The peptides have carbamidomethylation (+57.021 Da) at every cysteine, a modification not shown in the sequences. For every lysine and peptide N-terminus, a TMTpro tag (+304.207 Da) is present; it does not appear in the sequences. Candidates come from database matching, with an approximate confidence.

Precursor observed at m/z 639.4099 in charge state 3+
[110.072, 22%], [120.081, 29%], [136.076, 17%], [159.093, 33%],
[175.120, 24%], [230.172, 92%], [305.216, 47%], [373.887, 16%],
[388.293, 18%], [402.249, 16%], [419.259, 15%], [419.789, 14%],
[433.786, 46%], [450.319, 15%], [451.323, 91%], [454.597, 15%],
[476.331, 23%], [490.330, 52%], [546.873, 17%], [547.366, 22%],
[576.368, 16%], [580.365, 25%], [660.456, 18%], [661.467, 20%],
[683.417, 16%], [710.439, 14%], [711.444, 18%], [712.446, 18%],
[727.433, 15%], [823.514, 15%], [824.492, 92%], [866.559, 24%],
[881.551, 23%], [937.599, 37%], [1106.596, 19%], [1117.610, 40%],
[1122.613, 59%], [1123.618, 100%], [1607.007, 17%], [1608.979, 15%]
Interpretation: KEILPFEK
Conf.: confident, 99%
Chemical formula: C72[13C]21H153N13[15N]6O22
Error: +6.0 ppm
Matched intensity: 36%
Bond coverage: 6 of 7
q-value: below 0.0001
Protein: SAFB-like transcription modulator (Sltm, Q8CH25)
Protein's organism: Mus musculus
Observed mass: 1915.208 Da
Annotated peaks: 120.081: imm(F) | 305.216: cleaved tag | 433.786: b2(2+) | 451.323: y1 | 490.330: b3(2+) | 546.873: b4(2+) | 580.365: y2 | 727.433: y3 | 824.492: y4 | 866.559: b2

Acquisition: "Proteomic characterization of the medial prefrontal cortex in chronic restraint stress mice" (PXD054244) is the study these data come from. In terms of species, the sample is from Mus musculus. Sample conditions: material: medial prefrontal cortex. The digestion used trypsin. The spectra were recorded on Orbitrap Fusion Lumos.